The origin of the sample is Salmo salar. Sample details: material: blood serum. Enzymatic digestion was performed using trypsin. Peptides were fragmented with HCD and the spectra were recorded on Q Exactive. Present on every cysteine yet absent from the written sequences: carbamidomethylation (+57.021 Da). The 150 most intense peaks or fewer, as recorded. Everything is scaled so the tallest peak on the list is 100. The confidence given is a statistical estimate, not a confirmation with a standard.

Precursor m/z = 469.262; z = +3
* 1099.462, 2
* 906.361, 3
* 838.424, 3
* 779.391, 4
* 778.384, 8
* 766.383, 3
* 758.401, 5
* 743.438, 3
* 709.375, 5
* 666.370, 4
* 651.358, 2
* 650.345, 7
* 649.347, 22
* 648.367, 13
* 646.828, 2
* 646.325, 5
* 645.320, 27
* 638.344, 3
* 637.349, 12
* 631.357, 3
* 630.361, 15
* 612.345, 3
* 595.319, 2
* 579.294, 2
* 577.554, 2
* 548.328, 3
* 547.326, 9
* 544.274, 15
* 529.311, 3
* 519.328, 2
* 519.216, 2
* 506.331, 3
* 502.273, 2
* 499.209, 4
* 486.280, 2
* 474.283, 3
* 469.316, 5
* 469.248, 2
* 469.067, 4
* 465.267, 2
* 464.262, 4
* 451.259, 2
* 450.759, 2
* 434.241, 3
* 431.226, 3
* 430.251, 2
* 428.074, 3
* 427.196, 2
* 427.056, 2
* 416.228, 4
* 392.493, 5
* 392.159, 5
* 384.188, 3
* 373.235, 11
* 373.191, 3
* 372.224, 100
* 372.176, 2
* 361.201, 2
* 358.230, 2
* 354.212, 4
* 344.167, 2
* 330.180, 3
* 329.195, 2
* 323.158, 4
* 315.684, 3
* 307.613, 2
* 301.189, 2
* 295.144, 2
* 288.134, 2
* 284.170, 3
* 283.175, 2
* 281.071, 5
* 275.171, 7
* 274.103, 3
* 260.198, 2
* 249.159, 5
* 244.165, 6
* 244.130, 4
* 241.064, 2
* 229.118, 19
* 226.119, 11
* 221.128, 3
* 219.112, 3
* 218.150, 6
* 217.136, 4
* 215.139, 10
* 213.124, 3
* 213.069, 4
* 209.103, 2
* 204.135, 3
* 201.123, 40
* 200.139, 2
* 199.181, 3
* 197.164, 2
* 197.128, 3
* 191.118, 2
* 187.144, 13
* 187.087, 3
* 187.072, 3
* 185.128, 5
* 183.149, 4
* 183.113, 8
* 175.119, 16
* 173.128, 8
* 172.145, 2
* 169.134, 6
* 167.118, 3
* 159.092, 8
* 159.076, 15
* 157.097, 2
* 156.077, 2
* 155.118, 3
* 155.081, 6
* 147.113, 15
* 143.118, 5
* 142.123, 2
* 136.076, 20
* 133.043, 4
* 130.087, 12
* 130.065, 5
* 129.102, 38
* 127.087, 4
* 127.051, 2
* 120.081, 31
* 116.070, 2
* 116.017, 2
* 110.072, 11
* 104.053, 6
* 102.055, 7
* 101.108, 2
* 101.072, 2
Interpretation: KAFSLTITGDPGAK
Match confidence: 0.99
PTMs: none
Explained intensity: 55%
Backbone bonds with an ion: 11 of 13
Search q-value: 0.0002
From protein: Complement C3 (LOC106605128, A0ABM3ETF7)
Protein positions: 580-593
Protein's organism: Salmo salar
Observed mass: 1404.764 Da
Order taken from the database: K1-A2, F3-S4
Annotation: 147.11 (y1); 218.15 (y2); 275.17 (y3); 372.22 (y4); 244.13 (y5 2+); 544.27 (y6); 645.32 (y7); 323.16 (y7 2+); 758.40 (y8); 200.14 (b2); 434.24 (b4); 547.33 (b5); 648.37 (b6); 129.10 (y1-H2O); 130.09 (y1-NH3); 201.12 (y2-NH3); 354.21 (y4-H2O); 595.32 (y12-NH3 2+); 183.11 (b2-NH3); 329.20 (b3-H2O); 330.18 (b3-NH3); 416.23 (b4-H2O); 529.31 (b5-H2O); 630.36 (b6-H2O); 315.68 (b6-H2O 2+); 743.44 (b7-H2O); 451.26 (b9-H2O 2+); 101.11 (a1); 172.15 (a2); 519.33 (a5); 127.09 (internal PG-CO); 155.08 (internal PG); 159.08 (internal TG); 187.14 (internal LT-CO); 191.12 (internal AF-CO); 197.13 (internal LT-H2O); 215.14 (internal LT); 219.11 (internal AF); 226.12 (internal PGA); 274.10 (internal TGD); 120.08 (F immonium); 548.33 (b5 isotope); 646.33 (y7 isotope)